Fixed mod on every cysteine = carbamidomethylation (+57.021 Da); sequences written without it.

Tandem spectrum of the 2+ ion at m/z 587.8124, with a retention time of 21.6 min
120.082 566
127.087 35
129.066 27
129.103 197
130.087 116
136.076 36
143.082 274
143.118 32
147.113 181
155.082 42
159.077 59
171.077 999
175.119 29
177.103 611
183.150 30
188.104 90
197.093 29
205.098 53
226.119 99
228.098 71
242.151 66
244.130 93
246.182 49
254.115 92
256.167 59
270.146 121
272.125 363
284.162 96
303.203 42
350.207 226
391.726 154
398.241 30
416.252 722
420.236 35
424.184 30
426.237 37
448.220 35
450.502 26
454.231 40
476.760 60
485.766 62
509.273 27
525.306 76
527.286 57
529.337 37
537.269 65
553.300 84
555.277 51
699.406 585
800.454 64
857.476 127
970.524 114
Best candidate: GFP(ox)GTP(ox)GLP(ox)GVK
Certainty: likely, 75%
Observed mass: 1173.610 Da
Peak identities: 120.082 is F immonium, 129.103 is y1-H2O, 130.087 is y1-NH3, 143.082 is internal P(ox)G-CO, 147.113 is y1, 159.077 is internal GT, 171.077 is internal P(ox)G, 177.103 is a2, 205.098 is b2, 246.182 is y2, 254.115 is internal P(ox)GT-H2O, 270.146 is internal P(ox)GV, 272.125 is internal P(ox)GT, 284.162 is internal P(ox)GL, 303.203 is y3, 350.207 is y7(2+), 391.726 is y8-H2O(2+), 398.241 is y4-H2O, 416.252 is y4, 420.236 is y9-H2O(2+), 454.231 is internal P(ox)GLP(ox)G, 476.760 is y10-H2O(2+), 485.766 is y10(2+), 529.337 is y5, 553.300 is internal P(ox)GLP(ox)GV, 555.277 is internal P(ox)GTP(ox)GL, 699.406 is y7, 800.454 is y8, 857.476 is y9, 970.524 is y10

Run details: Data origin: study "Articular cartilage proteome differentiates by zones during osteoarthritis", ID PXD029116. Sample organism: Homo sapiens. Recorded for this sample: material: articular cartilage; extract: superficial zone. Digested with trypsin. Run on Q Exactive.